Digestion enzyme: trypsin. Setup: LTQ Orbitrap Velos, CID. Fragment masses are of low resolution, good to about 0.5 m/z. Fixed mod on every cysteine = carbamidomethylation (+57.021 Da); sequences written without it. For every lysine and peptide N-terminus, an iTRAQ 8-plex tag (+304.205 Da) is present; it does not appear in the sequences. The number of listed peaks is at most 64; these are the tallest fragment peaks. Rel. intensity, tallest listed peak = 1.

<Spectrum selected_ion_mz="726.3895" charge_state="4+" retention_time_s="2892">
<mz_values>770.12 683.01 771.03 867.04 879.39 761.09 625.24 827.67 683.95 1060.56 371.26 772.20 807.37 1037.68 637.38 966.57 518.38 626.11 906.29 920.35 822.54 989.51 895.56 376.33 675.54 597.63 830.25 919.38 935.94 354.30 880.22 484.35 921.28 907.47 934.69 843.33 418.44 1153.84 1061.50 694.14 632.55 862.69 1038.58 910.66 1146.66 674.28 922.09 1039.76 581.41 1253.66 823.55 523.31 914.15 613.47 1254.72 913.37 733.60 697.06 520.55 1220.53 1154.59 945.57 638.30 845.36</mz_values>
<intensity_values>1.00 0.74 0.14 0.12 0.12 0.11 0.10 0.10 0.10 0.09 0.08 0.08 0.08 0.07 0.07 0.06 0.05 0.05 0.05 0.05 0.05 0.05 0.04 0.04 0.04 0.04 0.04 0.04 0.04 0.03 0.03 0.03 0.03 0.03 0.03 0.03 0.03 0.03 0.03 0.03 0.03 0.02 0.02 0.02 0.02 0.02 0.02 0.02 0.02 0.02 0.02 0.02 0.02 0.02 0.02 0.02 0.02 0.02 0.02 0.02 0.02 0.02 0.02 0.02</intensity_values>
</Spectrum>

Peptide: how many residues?
Its length is 23 residues.

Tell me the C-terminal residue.
Arginine, i.e. R.

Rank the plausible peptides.
1. AFNIERVDDERSEASGPQLLPVR: 99%

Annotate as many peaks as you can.
371.26,y3
484.35,y4
822.54,y7
966.57,y9
1037.68,y10
1253.66,y12
770.12,y14 2+
827.67,y15 2+
934.69,y17 2+
376.33,b1
523.31,b2
637.38,b3
518.38,b6 2+
625.24,b8 2+
683.01,b9 2+
761.09,y14-H2O 2+
879.39,b5 or y8
638.30,b3 13C
823.55,y7 13C
1038.58,y10 13C
1254.72,y12 13C

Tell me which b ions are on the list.
b1, b2, b3, b6, b8 and b9.

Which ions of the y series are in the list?
y3, y4, y7, y9, y10, y12, y14, y15 and y17.

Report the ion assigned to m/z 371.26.
It is y3 at m/z 371.26: the last 3 residues (PVR), charge 1+.

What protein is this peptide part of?
NAD kinase 2, mitochondrial (Nadk2, Q1HCL7, Rattus norvegicus), residues 234 to 256.